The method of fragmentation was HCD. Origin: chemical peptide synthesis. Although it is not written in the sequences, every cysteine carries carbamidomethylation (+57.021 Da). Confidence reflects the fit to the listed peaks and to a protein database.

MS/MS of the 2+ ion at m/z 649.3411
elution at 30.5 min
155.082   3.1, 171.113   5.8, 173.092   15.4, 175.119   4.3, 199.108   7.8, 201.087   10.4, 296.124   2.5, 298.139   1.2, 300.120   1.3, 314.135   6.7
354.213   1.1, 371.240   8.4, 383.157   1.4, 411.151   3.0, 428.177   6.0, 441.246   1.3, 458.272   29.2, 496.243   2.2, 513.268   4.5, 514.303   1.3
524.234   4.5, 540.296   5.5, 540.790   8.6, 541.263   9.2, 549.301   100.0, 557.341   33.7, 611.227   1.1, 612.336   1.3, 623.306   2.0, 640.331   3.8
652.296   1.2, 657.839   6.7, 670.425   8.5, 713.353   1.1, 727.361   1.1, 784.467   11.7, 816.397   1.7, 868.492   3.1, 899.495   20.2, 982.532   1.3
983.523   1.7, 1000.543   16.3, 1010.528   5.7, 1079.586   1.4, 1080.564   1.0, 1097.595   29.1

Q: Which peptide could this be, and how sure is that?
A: AEPTDNLVSPVR
Match probability: 0.99
Also possible: -

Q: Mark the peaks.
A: 175.119 -> y1, 371.240 -> y3, 458.272 -> y4, 557.341 -> y5, 670.425 -> y6, 784.467 -> y7, 899.495 -> y8, 1000.543 -> y9, 1097.595 -> y10, 549.301 -> y10²⁺, 201.087 -> b2, 298.139 -> b3, 354.213 -> y3-NH3, 441.246 -> y4-NH3, 982.532 -> y9-H2O, 983.523 -> y9-NH3, 1079.586 -> y10-H2O, 1080.564 -> y10-NH3, 540.296 -> y10-H2O²⁺, 540.790 -> y10-NH3²⁺, 611.227 -> b6-NH3, 173.092 -> a2, 640.331 -> parent-H2O²⁺, 171.113 -> int(PT-CO), 199.108 -> int(PT), 296.124 -> int(PTD-H2O), 314.135 -> int(PTD), 428.177 -> int(PTDN), 541.263 -> int(PTDNL)

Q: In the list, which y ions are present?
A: y1, y3, y4, y5, y6, y7, y8, y9 and y10.

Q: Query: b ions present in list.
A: b2 and b3.

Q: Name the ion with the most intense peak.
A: The signal at m/z 549.301 corresponds to y10²⁺, namely the last 10 residues (PTDNLVSPVR), charge 2+.